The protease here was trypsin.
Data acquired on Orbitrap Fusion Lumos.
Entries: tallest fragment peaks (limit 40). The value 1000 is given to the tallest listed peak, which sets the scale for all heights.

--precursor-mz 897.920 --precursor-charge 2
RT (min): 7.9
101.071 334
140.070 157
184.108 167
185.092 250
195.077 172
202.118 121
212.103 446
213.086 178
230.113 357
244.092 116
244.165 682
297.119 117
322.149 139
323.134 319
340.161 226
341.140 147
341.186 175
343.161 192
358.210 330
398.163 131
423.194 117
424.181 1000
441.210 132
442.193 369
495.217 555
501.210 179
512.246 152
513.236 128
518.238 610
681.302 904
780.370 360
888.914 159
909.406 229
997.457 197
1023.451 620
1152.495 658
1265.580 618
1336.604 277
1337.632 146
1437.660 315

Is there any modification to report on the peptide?
Yes, namely carbamidomethylation on C12.

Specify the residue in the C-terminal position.
Lysine, K.

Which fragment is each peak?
[(681.302, "y5"), (244.165, "y2"), (1152.495, "y9"), (1023.451, "y8"), (1265.580, "y10"), (518.238, "y4"), (212.103, "b2-H2O"), (442.193, "b4-NH3"), (780.370, "y6"), (230.113, "b2"), (101.071, "a1"), (358.210, "y3"), (909.406, "y7"), (340.161, "b3-H2O"), (997.457, "b9-H2O"), (343.161, "internal-NEV"), (501.210, "y4-NH3"), (213.086, "b2-NH3"), (888.914, "parent-H2O 2+"), (512.246, "b5-H2O"), (341.140, "b3-NH3"), (441.210, "b4-H2O"), (202.118, "a2"), (244.092, "internal-EN")]

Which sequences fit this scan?
1. QTQTALENEVYC[+57.0215]NPK, very strong

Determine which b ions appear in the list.
b2.

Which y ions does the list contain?
y2, y3, y4, y5, y6, y7, y8, y9 and y10.

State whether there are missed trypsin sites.
None present.

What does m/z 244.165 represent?
m/z 244.165 = y2; the last 2 residues (PK), charge 1+.